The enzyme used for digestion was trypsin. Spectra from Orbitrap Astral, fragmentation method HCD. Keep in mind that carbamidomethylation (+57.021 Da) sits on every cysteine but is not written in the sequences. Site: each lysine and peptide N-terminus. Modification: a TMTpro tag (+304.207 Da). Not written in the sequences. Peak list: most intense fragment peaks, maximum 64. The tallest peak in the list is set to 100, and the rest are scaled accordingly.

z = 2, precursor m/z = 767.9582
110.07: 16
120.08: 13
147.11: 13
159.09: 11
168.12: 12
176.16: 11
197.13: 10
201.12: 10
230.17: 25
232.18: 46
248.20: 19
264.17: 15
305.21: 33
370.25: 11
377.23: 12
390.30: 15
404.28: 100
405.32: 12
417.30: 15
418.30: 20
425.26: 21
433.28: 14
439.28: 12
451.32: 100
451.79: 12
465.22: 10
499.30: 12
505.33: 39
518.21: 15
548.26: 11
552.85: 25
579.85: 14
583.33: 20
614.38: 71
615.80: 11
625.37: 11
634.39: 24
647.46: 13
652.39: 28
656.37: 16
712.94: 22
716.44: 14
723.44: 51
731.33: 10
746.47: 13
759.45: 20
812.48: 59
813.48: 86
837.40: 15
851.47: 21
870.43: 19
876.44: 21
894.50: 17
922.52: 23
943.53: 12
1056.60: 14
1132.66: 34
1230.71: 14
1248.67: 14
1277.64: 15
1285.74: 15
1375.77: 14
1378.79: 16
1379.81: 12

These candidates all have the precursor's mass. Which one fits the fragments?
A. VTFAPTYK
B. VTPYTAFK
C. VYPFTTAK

A fits best. Matched b and y ions by option: 7 for A, 3 for B and 2 for C.

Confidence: very strong, 99%
Ion assignments: 120.08 -> imm F, 305.21 -> whole tag, 404.28 -> b1, 451.32 -> y1, 505.33 -> b2, 614.38 -> y2, 634.39 -> b3-H2O, 652.39 -> b3, 723.44 -> b4, 759.45 -> parent-NH3 2+, 812.48 -> y4